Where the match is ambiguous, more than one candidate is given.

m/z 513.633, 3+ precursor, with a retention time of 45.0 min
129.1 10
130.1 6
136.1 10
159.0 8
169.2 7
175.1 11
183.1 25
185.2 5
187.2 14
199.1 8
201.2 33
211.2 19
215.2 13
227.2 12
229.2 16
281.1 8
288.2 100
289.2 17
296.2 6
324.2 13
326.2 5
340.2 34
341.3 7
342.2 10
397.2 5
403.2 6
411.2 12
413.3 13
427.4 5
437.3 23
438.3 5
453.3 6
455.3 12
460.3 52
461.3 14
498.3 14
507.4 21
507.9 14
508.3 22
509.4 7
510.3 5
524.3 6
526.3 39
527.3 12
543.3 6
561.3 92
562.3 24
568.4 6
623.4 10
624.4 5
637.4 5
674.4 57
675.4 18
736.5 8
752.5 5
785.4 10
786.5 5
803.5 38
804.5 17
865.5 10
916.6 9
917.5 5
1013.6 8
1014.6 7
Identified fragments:
y1	175.1
a2	201.2
b2-H2O	211.2
b2	229.2
y5++	281.1
y2	288.2
b3-H2O	324.2
b3	342.2
y3	403.2
b4-H2O	437.3
b4-H2O iso1	438.3
b4	455.3
y4	460.3
y4 iso1	461.3
a5 or y9-H2O++	498.3
y9++	507.4
b5-H2O	508.3
b5-H2O iso1	509.4
b5	526.3
b5 iso1	527.3
y5	561.3
y5 iso1	562.3
b6	623.4
b6 iso1	624.4
y6	674.4
y6 iso1	675.4
b7	736.5
y7-H2O	785.4
y7	803.5
y7 iso1	804.5
b8	865.5
y8	916.6
y8 iso1	917.5
y9	1013.6
Proposed sequence: EVILAPLEITGDLR (prob. 99%)
Modifications: none
Share of listed intensity explained: 72%
Bonds covered: 12 of 13
Source protein: 30S ribosomal protein S9 (Nmar_0425, A9A5C2)
Position in protein: 46-59
Taxon: Nitrosopumilus maritimus

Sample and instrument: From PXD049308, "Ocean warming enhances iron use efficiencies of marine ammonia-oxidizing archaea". Derived from Nitrosopumilus maritimus SCM1. Sample conditions: strain: SCM1; material: whole cells; medium: trace metal clean medium with 1 mM ammonia. Proteolytic enzyme: trypsin. Spectra were acquired on Orbitrap Fusion. Low-resolution MS/MS; allow 0.5 m/z on fragment masses.